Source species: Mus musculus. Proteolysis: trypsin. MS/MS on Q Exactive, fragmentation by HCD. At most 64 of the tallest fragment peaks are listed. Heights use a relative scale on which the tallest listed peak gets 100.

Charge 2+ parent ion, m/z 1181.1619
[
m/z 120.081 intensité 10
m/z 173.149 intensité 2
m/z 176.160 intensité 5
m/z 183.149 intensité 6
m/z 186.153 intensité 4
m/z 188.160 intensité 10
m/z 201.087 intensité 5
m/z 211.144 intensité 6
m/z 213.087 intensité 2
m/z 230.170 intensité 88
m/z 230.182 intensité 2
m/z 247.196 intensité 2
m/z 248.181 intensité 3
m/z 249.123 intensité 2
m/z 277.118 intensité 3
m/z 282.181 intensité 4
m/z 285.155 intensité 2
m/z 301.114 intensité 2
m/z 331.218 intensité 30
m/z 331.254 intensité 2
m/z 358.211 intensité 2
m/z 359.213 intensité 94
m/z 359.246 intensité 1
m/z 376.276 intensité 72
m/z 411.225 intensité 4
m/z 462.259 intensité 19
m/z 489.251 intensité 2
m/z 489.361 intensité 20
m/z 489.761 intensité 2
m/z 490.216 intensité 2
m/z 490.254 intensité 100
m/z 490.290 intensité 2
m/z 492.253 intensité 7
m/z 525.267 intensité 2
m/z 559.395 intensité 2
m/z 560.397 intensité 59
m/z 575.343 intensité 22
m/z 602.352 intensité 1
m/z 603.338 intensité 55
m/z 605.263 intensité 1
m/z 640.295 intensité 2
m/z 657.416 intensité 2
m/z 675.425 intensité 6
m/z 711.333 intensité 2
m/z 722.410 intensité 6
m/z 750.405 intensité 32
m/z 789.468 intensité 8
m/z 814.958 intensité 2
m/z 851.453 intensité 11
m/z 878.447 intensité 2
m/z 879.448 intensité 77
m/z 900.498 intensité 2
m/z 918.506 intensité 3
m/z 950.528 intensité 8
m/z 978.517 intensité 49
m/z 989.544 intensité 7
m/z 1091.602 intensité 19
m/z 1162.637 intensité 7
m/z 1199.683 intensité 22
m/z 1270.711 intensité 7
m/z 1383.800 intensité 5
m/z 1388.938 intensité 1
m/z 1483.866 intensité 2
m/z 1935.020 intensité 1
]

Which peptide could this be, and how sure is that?
(tmt)-EMIFEVLAPLAENDAIK(tmt) - confident

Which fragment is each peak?
b(2) (490.254) | b(1) (359.213) | tag ion (230.170) | b(5) (879.448) | y(1) (376.276) | y(3) (560.397) | b(3) (603.338) | b(6) (978.517) | b(4) (750.405) | a(1) (331.218) | a(3) (575.343) | y(9) (1199.683) | y(2) (489.361) | a(2) (462.259) | b(7) (1091.602) | a(5) (851.453) | F immonium (120.081) | y(5) (789.468) | a(6) (950.528) | y(10) (1270.711) | b(8) (1162.637) | y(7) (989.544) | internal PL (211.144) | a(4) (722.410) | internal PL-CO (183.149) | y(4) (675.425) | internal AE (201.087) | y(11) (1383.800) | internal LAP (282.181) | internal PLAE (411.225) | internal FE (277.118) | y(6) (918.506) | y(4)-H2O (657.416) | internal PLAEND (640.295) | y(6)-H2O (900.498) | internal PLAEN (525.267) | internal FE-CO (249.123) | internal NDA (301.114) | y(1)-NH3 (359.246)

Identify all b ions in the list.
b1, b2, b3, b4, b5, b6, b7 and b8.